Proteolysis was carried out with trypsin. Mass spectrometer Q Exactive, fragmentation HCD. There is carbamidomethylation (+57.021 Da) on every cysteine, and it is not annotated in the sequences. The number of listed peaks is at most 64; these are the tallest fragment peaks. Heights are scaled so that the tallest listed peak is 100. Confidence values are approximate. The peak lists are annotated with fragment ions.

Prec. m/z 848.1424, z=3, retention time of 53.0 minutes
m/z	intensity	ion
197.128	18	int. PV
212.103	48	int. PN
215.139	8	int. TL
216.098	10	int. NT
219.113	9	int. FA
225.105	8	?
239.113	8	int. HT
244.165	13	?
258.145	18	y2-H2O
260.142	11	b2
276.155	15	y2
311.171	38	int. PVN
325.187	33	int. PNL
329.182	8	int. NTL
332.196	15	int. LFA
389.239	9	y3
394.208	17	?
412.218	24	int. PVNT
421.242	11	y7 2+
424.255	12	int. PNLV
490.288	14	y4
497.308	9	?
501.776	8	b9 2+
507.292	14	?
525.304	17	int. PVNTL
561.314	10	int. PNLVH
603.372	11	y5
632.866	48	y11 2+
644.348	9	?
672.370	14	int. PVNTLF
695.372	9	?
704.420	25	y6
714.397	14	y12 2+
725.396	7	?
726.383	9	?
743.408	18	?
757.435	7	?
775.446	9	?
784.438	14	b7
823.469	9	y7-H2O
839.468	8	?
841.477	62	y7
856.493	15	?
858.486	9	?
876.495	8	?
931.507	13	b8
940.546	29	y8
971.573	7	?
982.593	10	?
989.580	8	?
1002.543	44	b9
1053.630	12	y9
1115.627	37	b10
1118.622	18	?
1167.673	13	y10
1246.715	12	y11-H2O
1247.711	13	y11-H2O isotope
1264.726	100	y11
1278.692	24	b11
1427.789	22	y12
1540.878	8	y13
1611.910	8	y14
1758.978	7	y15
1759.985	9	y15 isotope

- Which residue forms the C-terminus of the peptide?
  Lysine [K].

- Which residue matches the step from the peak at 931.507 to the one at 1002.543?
  They sit 71.036 apart, and that matches alanine (A) (residue mass 71.037).

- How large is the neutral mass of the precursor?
  2541.405 Da, calculated as (m/z − 1.00728) × 3.

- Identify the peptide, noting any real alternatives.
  {"KMPVNTLFALYPNLVHTLTLEK": "almost certain"}